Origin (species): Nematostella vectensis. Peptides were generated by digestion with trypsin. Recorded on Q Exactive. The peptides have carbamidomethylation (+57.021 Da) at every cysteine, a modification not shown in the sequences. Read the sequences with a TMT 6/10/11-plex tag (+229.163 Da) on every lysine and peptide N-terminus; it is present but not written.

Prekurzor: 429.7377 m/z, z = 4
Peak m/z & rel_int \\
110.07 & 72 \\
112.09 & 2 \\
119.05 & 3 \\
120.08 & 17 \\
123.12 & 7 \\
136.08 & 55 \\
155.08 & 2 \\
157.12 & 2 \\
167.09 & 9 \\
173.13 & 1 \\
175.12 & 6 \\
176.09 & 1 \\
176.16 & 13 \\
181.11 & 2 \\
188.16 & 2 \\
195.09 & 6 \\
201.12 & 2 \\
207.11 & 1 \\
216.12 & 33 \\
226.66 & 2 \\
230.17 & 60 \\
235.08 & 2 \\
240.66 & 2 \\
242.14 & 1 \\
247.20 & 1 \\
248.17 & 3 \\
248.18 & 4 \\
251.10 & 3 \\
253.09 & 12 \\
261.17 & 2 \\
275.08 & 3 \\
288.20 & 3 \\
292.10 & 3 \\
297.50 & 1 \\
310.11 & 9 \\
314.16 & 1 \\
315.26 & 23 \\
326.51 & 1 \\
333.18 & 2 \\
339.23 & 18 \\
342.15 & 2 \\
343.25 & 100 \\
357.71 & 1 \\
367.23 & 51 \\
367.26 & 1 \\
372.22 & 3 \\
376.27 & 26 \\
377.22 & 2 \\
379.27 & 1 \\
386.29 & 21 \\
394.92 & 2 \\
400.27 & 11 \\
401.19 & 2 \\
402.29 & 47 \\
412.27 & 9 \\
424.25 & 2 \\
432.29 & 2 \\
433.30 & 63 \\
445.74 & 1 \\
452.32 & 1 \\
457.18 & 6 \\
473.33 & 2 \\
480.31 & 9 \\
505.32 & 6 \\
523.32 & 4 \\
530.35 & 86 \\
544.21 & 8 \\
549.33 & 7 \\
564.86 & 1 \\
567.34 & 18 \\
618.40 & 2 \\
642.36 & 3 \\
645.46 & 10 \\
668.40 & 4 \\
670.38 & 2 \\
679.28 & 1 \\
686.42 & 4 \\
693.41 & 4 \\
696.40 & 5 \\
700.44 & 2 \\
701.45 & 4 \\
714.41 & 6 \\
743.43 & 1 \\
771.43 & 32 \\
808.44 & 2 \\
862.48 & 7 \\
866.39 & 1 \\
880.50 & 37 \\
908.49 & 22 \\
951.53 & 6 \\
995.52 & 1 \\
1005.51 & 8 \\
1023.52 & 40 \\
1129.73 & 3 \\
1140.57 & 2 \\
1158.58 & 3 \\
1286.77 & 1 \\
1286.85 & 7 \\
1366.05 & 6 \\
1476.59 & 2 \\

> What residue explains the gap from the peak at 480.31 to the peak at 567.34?
The observed gap, 87.03, agrees with the residue mass of serine (S), 87.03.

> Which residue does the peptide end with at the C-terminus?
Lysine (K).

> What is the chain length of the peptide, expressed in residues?
Residue count: 11.

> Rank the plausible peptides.
HLSFGHDYPGK, 99%

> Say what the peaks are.
ion	m/z
y3	530.35
imm. H	110.07
y2	433.30
intact tag	230.17
imm. Y	136.08
b1	367.23
b7	1023.52
a6	880.50
b5	771.43
y1	376.27
b6	908.49
a1	339.23
b3	567.34
imm. F	120.08
HD internal	253.09
GH-28 internal	167.09
GHD internal	310.11
b2	480.31
b7-18	1005.51
b3-18	549.33
GH internal	195.09
FGHD internal	457.18
b4	714.41
b4-18	696.40
y4	693.41
a4	686.42
FGH internal	342.15
b2^2+	240.66
y5	808.44
PG internal	155.08
b5-18^2+	377.22
LS internal	201.12
a2	452.32
a7	995.52
a5	743.43
b4^2+	357.71
b6-18^2+	445.74
LS-28 internal	173.13

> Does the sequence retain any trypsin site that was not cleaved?
Missed sites: 0.